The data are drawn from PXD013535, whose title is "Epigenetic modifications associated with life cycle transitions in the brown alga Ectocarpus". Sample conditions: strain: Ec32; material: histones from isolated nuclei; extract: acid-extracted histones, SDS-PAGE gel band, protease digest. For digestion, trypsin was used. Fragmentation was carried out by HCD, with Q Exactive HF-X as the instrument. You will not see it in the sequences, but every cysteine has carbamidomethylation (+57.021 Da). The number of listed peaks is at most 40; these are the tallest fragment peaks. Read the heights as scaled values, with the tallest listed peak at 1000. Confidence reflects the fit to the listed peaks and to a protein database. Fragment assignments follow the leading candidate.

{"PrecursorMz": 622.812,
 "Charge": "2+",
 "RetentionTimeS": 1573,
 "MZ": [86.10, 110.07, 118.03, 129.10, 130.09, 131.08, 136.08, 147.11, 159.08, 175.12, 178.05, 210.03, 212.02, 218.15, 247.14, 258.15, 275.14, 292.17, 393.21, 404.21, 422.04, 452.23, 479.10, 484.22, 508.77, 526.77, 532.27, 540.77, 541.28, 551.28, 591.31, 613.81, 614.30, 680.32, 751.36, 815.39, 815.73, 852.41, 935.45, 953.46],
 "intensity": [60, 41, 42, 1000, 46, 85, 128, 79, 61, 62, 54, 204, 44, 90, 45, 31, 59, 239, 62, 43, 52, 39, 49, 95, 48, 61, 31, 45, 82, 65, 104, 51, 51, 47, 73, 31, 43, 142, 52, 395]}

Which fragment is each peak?
147.11 -> y1, 218.15 -> y2, 404.21 -> y4, 551.28 -> y5, 680.32 -> y6, 751.36 -> y7, 852.41 -> y8, 953.46 -> y9, 541.28 -> y10^2, 292.17 -> b2, 393.21 -> b3, 129.10 -> y1-H2O, 130.09 -> y1-NH3, 935.45 -> y9-H2O, 275.14 -> b2-NH3, 613.81 -> p-H2O^2, 614.30 -> p-NH3^2, 136.08 -> immonium Y

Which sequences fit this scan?
YKTTAEFGEAK
How sure: 99%